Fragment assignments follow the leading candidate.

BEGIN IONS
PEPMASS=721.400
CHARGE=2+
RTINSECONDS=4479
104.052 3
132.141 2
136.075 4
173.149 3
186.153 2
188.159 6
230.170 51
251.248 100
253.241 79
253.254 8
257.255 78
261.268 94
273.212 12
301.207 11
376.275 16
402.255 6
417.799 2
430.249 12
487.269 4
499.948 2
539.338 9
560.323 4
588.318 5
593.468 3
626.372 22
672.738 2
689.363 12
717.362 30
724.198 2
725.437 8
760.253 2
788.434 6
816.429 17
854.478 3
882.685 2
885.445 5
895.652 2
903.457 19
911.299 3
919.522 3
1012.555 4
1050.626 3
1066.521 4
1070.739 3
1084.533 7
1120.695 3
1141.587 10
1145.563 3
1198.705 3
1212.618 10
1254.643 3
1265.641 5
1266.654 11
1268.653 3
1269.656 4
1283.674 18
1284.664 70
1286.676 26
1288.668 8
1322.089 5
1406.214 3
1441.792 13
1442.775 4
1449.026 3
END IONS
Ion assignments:
376.28 y1 +K[TMT6plex]
539.34 y2 +Y
626.37 y3 +S
725.44 y4 +V
854.48 y5 +E
1012.56 y7 +GT
1141.59 y8 +E
301.21 b1 +[TMT6plex]-A
430.25 b2 +E
487.27 b3 +G
588.32 b4 +T
717.36 b5 +E
816.43 b6 +V
903.46 b7 +S
1066.52 b8 +Y
885.45 b7-H2O
273.21 a1
402.26 a2
560.32 a4
689.36 a5
788.43 a6
1441.79 parent
136.08 imm Y
230.17 whole tag
Likeliest peptide: [TMT6plex]-AEGTEVSYK[TMT6plex]
Probability: 99%
Modifications: a TMT 6/10/11-plex tag on the N-terminus and a TMT 6/10/11-plex tag on K9; Elemental formula: C58[13C]8H106N12[15N]2O21; Calculated mass: 1440.7866 Da; Explained intensity: 33%; Cleavages seen: 8 of 8; Measured neutral mass: 1440.785 Da

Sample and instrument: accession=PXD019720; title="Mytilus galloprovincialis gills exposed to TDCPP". The sample originates from Mytilus galloprovincialis. Sample details: run type: fraction series; material: gills; mixed conditions: control, solvent control (acetone) and TDCPP 10 µg/L at 7 and 28 days; extract: high pH reversed-phase peptide fraction; fraction: fraction 3. The digestion used trypsin. Analysis was carried out on LTQ Orbitrap Elite.